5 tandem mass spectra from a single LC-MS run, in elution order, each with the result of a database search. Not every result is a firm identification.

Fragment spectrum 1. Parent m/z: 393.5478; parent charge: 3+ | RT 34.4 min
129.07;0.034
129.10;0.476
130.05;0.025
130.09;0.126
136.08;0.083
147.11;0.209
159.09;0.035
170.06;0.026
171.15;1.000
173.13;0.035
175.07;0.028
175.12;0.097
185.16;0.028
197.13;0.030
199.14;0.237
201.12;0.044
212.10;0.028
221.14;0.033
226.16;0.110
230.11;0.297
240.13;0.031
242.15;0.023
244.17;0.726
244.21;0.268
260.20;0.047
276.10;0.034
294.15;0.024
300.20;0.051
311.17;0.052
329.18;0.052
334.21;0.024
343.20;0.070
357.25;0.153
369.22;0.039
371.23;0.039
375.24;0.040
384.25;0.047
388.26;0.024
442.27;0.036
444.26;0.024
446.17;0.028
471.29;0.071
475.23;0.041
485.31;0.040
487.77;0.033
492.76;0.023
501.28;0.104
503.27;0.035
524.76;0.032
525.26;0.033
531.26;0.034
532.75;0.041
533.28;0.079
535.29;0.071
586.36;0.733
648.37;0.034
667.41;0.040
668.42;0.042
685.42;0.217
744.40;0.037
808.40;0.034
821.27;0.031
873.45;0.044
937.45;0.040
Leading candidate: IKEC[+57.0215]IM[+15.9949]QLK - fairly confident
Mods: carbamidomethylation on C4 and oxidation on M6
Calculated monoisotopic mass: 1177.6199 Da
Explained intensity: 23%
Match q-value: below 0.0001
Observed mass: 1177.622 Da
Ions assigned:
129.07;0.034 [unknown]
129.10;0.476 [y1-H2O]
130.05;0.025 [unknown]
130.09;0.126 [y1-NH3]
136.08;0.083 [unknown]
147.11;0.209 [y1]
159.09;0.035 [unknown]
170.06;0.026 [unknown]
171.15;1.000 [unknown]
173.13;0.035 [unknown]
175.07;0.028 [unknown]
175.12;0.097 [unknown]
185.16;0.028 [unknown]
197.13;0.030 [unknown]
199.14;0.237 [unknown]
201.12;0.044 [unknown]
212.10;0.028 [unknown]
221.14;0.033 [unknown]
226.16;0.110 [unknown]
230.11;0.297 [unknown]
240.13;0.031 [unknown]
242.15;0.023 [unknown]
244.17;0.726 [unknown]
244.21;0.268 [unknown]
260.20;0.047 [y2]
276.10;0.034 [unknown]
294.15;0.024 [unknown]
300.20;0.051 [unknown]
311.17;0.052 [unknown]
329.18;0.052 [unknown]
334.21;0.024 [unknown]
343.20;0.070 [unknown]
357.25;0.153 [unknown]
369.22;0.039 [unknown]
371.23;0.039 [b3]
375.24;0.040 [unknown]
384.25;0.047 [unknown]
388.26;0.024 [y3]
442.27;0.036 [unknown]
444.26;0.024 [unknown]
446.17;0.028 [unknown]
471.29;0.071 [y4-CH4SO]
475.23;0.041 [unknown]
485.31;0.040 [unknown]
487.77;0.033 [unknown]
492.76;0.023 [unknown]
501.28;0.104 [y8-CH4SO^2+]
503.27;0.035 [a4]
524.76;0.032 [y8-NH3^2+]
525.26;0.033 [y8-NH3^2+ isotope]
531.26;0.034 [b4]
532.75;0.041 [unknown]
533.28;0.079 [y8^2+]
535.29;0.071 [y4]
586.36;0.733 [unknown]
648.37;0.034 [y5]
667.41;0.040 [unknown]
668.42;0.042 [unknown]
685.42;0.217 [unknown]
744.40;0.037 [y6-CH4SO]
808.40;0.034 [y6]
821.27;0.031 [unknown]
873.45;0.044 [y7-CH4SO]
937.45;0.040 [y7]
Likely co-fragmented peptide: VVTQLPK, 2+, precursor 392.75. Ions: 199.14: b2; 244.17: y2; 357.25: y3; 485.31: y4; 586.36: y5; 685.42: y6

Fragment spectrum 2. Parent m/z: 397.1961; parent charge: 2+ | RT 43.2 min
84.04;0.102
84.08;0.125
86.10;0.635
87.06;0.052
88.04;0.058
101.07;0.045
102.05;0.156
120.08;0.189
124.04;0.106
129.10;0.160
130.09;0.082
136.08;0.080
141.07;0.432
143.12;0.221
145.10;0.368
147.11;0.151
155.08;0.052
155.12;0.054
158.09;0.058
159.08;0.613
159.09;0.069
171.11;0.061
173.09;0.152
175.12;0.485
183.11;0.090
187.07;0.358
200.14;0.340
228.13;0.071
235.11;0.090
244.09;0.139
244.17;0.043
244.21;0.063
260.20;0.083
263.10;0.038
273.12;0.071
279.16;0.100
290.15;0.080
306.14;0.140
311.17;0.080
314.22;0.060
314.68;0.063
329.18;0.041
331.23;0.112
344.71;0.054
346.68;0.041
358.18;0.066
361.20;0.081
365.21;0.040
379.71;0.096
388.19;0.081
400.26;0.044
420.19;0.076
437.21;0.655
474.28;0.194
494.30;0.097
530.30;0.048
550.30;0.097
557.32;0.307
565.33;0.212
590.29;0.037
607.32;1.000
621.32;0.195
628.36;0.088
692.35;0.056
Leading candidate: GEGIFDR - confident
Mods: none
Calculated monoisotopic mass: 792.3766 Da
Explained intensity: 52%
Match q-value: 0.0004
Observed mass: 792.378 Da
Ions assigned:
84.04;0.102 [E-H2O immonium]
84.08;0.125 [unknown]
86.10;0.635 [L/I immonium]
87.06;0.052 [unknown]
88.04;0.058 [D immonium]
101.07;0.045 [unknown]
102.05;0.156 [E immonium]
120.08;0.189 [F immonium]
124.04;0.106 [unknown]
129.10;0.160 [unknown]
130.09;0.082 [unknown]
136.08;0.080 [unknown]
141.07;0.432 [unknown]
143.12;0.221 [int GI-CO]
145.10;0.368 [unknown]
147.11;0.151 [unknown]
155.08;0.052 [unknown]
155.12;0.054 [unknown]
158.09;0.058 [y1-NH3]
159.08;0.613 [a2]
159.09;0.069 [unknown]
171.11;0.061 [int GI]
173.09;0.152 [unknown]
175.12;0.485 [y1]
183.11;0.090 [unknown]
187.07;0.358 [b2]
200.14;0.340 [unknown]
228.13;0.071 [unknown]
235.11;0.090 [int FD-CO]
244.09;0.139 [b3]
244.17;0.043 [unknown]
244.21;0.063 [unknown]
260.20;0.083 [unknown]
263.10;0.038 [int FD]
273.12;0.071 [y2-NH3]
279.16;0.100 [unknown]
290.15;0.080 [y2]
306.14;0.140 [unknown]
311.17;0.080 [unknown]
314.22;0.060 [unknown]
314.68;0.063 [unknown]
329.18;0.041 [unknown]
331.23;0.112 [unknown]
344.71;0.054 [unknown]
346.68;0.041 [unknown]
358.18;0.066 [unknown]
361.20;0.081 [unknown]
365.21;0.040 [unknown]
379.71;0.096 [unknown]
388.19;0.081 [parent-H2O^2+]
400.26;0.044 [unknown]
420.19;0.076 [y3-NH3]
437.21;0.655 [y3]
474.28;0.194 [unknown]
494.30;0.097 [unknown]
530.30;0.048 [unknown]
550.30;0.097 [y4]
557.32;0.307 [unknown]
565.33;0.212 [unknown]
590.29;0.037 [y5-NH3]
607.32;1.000 [y5]
621.32;0.195 [unknown]
628.36;0.088 [unknown]
692.35;0.056 [unknown]

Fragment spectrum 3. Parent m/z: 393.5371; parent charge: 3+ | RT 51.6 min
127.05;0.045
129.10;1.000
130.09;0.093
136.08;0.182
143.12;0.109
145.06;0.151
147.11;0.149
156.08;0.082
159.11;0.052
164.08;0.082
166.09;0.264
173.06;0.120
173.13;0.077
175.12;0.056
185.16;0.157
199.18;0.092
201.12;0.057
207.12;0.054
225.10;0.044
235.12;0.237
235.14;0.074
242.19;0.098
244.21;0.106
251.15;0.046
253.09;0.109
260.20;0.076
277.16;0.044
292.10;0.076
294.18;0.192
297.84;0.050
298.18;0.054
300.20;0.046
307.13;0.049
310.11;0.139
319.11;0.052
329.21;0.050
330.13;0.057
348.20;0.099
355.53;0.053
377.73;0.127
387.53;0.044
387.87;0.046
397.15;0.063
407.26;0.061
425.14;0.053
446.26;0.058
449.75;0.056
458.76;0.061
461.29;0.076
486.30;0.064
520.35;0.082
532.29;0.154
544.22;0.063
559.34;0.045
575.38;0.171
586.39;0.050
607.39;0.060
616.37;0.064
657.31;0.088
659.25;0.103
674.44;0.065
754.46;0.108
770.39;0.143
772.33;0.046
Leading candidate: GMM[+15.9949]LNENIIK - tentative; else GM[+15.9949]MLNENIIK - doubtful
The doubt is over which residue is modified.
Observed mass: 1177.589 Da
Ions assigned under the best match:
127.05;0.045 [unknown]
129.10;1.000 [y1-H2O]
130.09;0.093 [y1-NH3]
136.08;0.182 [unknown]
143.12;0.109 [unknown]
145.06;0.151 [unknown]
147.11;0.149 [y1]
156.08;0.082 [unknown]
159.11;0.052 [unknown]
164.08;0.082 [unknown]
166.09;0.264 [unknown]
173.06;0.120 [unknown]
173.13;0.077 [unknown]
175.12;0.056 [unknown]
185.16;0.157 [unknown]
199.18;0.092 [unknown]
201.12;0.057 [unknown]
207.12;0.054 [unknown]
225.10;0.044 [unknown]
235.12;0.237 [unknown]
235.14;0.074 [unknown]
242.19;0.098 [y2-H2O]
244.21;0.106 [unknown]
251.15;0.046 [unknown]
253.09;0.109 [unknown]
260.20;0.076 [y2]
277.16;0.044 [unknown]
292.10;0.076 [unknown]
294.18;0.192 [unknown]
297.84;0.050 [unknown]
298.18;0.054 [unknown]
300.20;0.046 [unknown]
307.13;0.049 [unknown]
310.11;0.139 [unknown]
319.11;0.052 [unknown]
329.21;0.050 [unknown]
330.13;0.057 [unknown]
348.20;0.099 [unknown]
355.53;0.053 [unknown]
377.73;0.127 [unknown]
387.53;0.044 [parent-H2O^3+]
387.87;0.046 [parent-NH3^3+]
397.15;0.063 [unknown]
407.26;0.061 [unknown]
425.14;0.053 [unknown]
446.26;0.058 [unknown]
449.75;0.056 [unknown]
458.76;0.061 [unknown]
461.29;0.076 [unknown]
486.30;0.064 [unknown]
520.35;0.082 [unknown]
532.29;0.154 [unknown]
544.22;0.063 [unknown]
559.34;0.045 [unknown]
575.38;0.171 [unknown]
586.39;0.050 [unknown]
607.39;0.060 [unknown]
616.37;0.064 [y5]
657.31;0.088 [unknown]
659.25;0.103 [unknown]
674.44;0.065 [unknown]
754.46;0.108 [unknown]
770.39;0.143 [unknown]
772.33;0.046 [unknown]

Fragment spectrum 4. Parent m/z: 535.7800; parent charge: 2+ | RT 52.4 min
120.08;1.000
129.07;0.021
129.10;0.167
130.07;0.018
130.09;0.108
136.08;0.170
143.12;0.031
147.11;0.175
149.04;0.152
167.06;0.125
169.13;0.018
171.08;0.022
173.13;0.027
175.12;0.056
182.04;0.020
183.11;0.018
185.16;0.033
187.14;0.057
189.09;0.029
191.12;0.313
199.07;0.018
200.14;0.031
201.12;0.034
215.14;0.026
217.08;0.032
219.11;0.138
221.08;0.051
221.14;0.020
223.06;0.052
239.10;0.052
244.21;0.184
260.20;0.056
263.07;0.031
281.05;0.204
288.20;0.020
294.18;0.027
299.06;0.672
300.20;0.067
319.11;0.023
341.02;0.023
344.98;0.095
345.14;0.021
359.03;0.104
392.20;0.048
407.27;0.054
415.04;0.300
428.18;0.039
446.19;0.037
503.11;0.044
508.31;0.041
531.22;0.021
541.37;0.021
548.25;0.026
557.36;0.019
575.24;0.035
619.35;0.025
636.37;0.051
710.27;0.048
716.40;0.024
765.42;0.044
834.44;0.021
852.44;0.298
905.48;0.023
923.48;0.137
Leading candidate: FASEQTFLK - confident
Mods: none
Calculated monoisotopic mass: 1069.5444 Da
Explained intensity: 47%
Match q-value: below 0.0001
Observed mass: 1069.545 Da
Ions assigned:
120.08;1.000 [F immonium]
129.07;0.021 [unknown]
129.10;0.167 [y1-H2O]
130.07;0.018 [unknown]
130.09;0.108 [y1-NH3]
136.08;0.170 [unknown]
143.12;0.031 [unknown]
147.11;0.175 [y1]
149.04;0.152 [unknown]
167.06;0.125 [unknown]
169.13;0.018 [unknown]
171.08;0.022 [unknown]
173.13;0.027 [unknown]
175.12;0.056 [unknown]
182.04;0.020 [unknown]
183.11;0.018 [unknown]
185.16;0.033 [unknown]
187.14;0.057 [unknown]
189.09;0.029 [int SE-CO]
191.12;0.313 [a2]
199.07;0.018 [int SE-H2O]
200.14;0.031 [unknown]
201.12;0.034 [unknown]
215.14;0.026 [unknown]
217.08;0.032 [int SE]
219.11;0.138 [b2]
221.08;0.051 [unknown]
221.14;0.020 [unknown]
223.06;0.052 [unknown]
239.10;0.052 [unknown]
244.21;0.184 [unknown]
260.20;0.056 [y2]
263.07;0.031 [unknown]
281.05;0.204 [unknown]
288.20;0.020 [unknown]
294.18;0.027 [unknown]
299.06;0.672 [unknown]
300.20;0.067 [unknown]
319.11;0.023 [unknown]
341.02;0.023 [unknown]
344.98;0.095 [unknown]
345.14;0.021 [int SEQ]
359.03;0.104 [unknown]
392.20;0.048 [unknown]
407.27;0.054 [y3]
415.04;0.300 [unknown]
428.18;0.039 [unknown]
446.19;0.037 [int SEQT]
503.11;0.044 [unknown]
508.31;0.041 [y4]
531.22;0.021 [unknown]
541.37;0.021 [unknown]
548.25;0.026 [unknown]
557.36;0.019 [unknown]
575.24;0.035 [unknown]
619.35;0.025 [unknown]
636.37;0.051 [y5]
710.27;0.048 [unknown]
716.40;0.024 [unknown]
765.42;0.044 [y6]
834.44;0.021 [y7-H2O]
852.44;0.298 [y7]
905.48;0.023 [y8-H2O]
923.48;0.137 [y8]

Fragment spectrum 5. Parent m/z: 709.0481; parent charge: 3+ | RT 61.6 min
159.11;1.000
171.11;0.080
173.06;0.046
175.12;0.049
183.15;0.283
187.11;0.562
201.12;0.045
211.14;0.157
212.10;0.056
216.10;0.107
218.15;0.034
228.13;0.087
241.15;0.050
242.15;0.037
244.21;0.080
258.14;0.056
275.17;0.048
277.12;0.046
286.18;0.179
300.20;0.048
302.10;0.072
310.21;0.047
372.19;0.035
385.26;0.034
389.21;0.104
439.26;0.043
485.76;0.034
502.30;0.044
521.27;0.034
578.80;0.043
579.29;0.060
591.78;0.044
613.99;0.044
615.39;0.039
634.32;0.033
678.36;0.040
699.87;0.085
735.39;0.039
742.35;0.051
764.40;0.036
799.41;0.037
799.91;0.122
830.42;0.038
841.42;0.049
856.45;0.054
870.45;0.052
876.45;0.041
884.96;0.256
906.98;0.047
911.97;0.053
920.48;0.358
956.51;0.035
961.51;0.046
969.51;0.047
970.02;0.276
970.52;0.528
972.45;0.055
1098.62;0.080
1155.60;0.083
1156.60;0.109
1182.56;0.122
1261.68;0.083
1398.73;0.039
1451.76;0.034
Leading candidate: SVVAGLAEHYKPEELLNQK - confident
Mods: none
Calculated monoisotopic mass: 2124.1215 Da
Explained intensity: 66%
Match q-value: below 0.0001
Observed mass: 2124.122 Da
Ions assigned:
159.11;1.000 [a2]
171.11;0.080 [int VA]
173.06;0.046 [unknown]
175.12;0.049 [unknown]
183.15;0.283 [unknown]
187.11;0.562 [b2]
201.12;0.045 [unknown]
211.14;0.157 [unknown]
212.10;0.056 [unknown]
216.10;0.107 [unknown]
218.15;0.034 [unknown]
228.13;0.087 [int LN]
241.15;0.050 [unknown]
242.15;0.037 [int AGL]
244.21;0.080 [unknown]
258.14;0.056 [y2-NH3]
275.17;0.048 [y2]
277.12;0.046 [unknown]
286.18;0.179 [b3]
300.20;0.048 [unknown]
302.10;0.072 [unknown]
310.21;0.047 [unknown]
372.19;0.035 [y3-NH3]
385.26;0.034 [unknown]
389.21;0.104 [y3]
439.26;0.043 [unknown]
485.76;0.034 [y8^2+]
502.30;0.044 [y4]
521.27;0.034 [unknown]
578.80;0.043 [unknown]
579.29;0.060 [unknown]
591.78;0.044 [unknown]
613.99;0.044 [y16^3+]
615.39;0.039 [y5]
634.32;0.033 [unknown]
678.36;0.040 [unknown]
699.87;0.085 [y11^2+]
735.39;0.039 [unknown]
742.35;0.051 [unknown]
764.40;0.036 [y12^2+]
799.41;0.037 [unknown]
799.91;0.122 [y13^2+]
830.42;0.038 [unknown]
841.42;0.049 [unknown]
856.45;0.054 [y14^2+]
870.45;0.052 [unknown]
876.45;0.041 [y15-NH3^2+]
884.96;0.256 [y15^2+]
906.98;0.047 [unknown]
911.97;0.053 [y16-NH3^2+]
920.48;0.358 [y16^2+]
956.51;0.035 [unknown]
961.51;0.046 [y17-NH3^2+]
969.51;0.047 [unknown]
970.02;0.276 [y17^2+]
970.52;0.528 [y8]
972.45;0.055 [unknown]
1098.62;0.080 [y9]
1155.60;0.083 [unknown]
1156.60;0.109 [unknown]
1182.56;0.122 [unknown]
1261.68;0.083 [y10]
1398.73;0.039 [y11]
1451.76;0.034 [unknown]

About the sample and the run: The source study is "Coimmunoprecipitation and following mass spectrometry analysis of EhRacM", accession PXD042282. Sample: Entamoeba histolytica HM-1:IMSS. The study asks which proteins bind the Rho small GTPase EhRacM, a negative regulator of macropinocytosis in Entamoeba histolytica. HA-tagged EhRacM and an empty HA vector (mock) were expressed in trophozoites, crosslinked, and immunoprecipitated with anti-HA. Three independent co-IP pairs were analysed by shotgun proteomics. Sample details: strain: HM-1:IMSS; material: trophozoites; genotype: HA-EhRacM overexpression; treatment: DSP crosslinking; medium: BIS medium; extract: anti-HA co-immunoprecipitation eluate. Proteins were digested with trypsin. Instrument for these spectra: Orbitrap Fusion Lumos.